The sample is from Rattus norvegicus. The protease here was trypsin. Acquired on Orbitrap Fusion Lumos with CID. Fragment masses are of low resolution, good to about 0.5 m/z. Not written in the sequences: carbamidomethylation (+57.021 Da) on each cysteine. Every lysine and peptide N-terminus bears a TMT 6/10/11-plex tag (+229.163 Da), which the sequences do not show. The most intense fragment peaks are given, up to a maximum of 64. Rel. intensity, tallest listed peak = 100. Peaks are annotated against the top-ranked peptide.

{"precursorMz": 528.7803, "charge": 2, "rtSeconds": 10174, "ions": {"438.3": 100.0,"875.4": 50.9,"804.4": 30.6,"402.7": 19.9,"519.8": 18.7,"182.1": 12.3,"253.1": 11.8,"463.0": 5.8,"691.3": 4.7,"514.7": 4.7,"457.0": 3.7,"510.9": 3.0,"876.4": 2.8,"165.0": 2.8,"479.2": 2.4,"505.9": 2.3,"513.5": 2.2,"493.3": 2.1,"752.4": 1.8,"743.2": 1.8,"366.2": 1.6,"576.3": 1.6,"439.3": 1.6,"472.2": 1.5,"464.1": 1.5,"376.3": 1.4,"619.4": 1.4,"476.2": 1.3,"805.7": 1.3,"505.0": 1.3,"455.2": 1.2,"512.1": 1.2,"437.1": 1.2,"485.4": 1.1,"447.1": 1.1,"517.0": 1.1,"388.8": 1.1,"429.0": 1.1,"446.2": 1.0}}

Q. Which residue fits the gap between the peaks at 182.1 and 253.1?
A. Here the gap is 71.0, a match for alanine (A) with its residue mass of 71.0.

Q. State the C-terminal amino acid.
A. Tyrosine (Y).

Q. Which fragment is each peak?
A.
y1-NH3: 165.0
y1: 182.1
y2: 253.1
y3: 366.2
prec-H2O++: 519.8
b4: 691.3
b5: 804.4
b6: 875.4
b6 isotope: 876.4

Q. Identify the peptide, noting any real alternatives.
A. QFADIAY
How sure: 0.98
Other possibilities: nothing close

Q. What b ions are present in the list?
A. b4, b5 and b6.

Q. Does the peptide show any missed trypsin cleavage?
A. It has none.

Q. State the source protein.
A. Phenylalanine-4-hydroxylase (Pah, P04176), residues 160 to 166.

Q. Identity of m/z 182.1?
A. The signal at m/z 182.1 corresponds to y1, namely the last residue (Y), charge 1+.